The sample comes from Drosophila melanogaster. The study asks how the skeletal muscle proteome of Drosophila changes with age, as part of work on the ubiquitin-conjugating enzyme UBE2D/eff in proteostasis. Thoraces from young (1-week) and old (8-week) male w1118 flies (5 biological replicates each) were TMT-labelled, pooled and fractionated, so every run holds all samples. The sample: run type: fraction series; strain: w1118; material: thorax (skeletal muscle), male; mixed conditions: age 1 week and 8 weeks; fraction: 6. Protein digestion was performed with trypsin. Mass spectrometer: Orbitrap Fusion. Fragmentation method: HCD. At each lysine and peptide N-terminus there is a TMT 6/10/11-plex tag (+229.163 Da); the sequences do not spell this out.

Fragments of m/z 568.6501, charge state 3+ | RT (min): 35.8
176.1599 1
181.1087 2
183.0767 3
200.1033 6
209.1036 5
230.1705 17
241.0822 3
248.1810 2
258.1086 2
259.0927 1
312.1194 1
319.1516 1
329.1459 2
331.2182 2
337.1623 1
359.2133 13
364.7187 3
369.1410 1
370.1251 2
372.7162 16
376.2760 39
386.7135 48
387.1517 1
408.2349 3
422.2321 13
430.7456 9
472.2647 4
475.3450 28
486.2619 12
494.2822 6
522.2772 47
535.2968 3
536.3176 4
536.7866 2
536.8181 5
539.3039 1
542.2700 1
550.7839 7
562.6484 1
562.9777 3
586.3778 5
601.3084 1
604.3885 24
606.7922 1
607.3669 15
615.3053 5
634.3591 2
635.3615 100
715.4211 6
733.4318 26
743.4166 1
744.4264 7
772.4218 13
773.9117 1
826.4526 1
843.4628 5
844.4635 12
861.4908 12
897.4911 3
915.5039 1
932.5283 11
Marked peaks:
181.1087 → internal-HA-CO
200.1033 → internal-AQ
209.1036 → internal-HA
230.1705 → whole tag
241.0822 → internal-EE-H2O
258.1086 → internal-QE
259.0927 → internal-EE
329.1459 → internal-AQE
331.2182 → a1
337.1623 → internal-HAQ
359.2133 → b1
369.1410 → internal-QEE-H2O
376.2760 → y1
386.7135 → b4^2+
387.1517 → internal-QEE
422.2321 → b5^2+
475.3450 → y2
486.2619 → b6^2+
494.2822 → a2
522.2772 → b2
535.2968 → y7^2+
542.2700 → b7-NH3^2+
550.7839 → b7^2+
562.6484 → precursor-H2O^3+
562.9777 → precursor-NH3^3+
586.3778 → y3-H2O
604.3885 → y3
606.7922 → b8-NH3^2+
607.3669 → a3
615.3053 → b8^2+
635.3615 → b3
715.4211 → y4-H2O
733.4318 → y4
744.4264 → a4
772.4218 → b4
843.4628 → b5
844.4635 → y5-NH3
861.4908 → y5
915.5039 → y6-NH3
932.5283 → y6
Putative IDs:
1) EYLHAQEEVK (confidence 99%)
Precursor mass error: -0.7 ppm
Bond coverage: 9 of 9
Precursor neutral mass: 1702.928 Da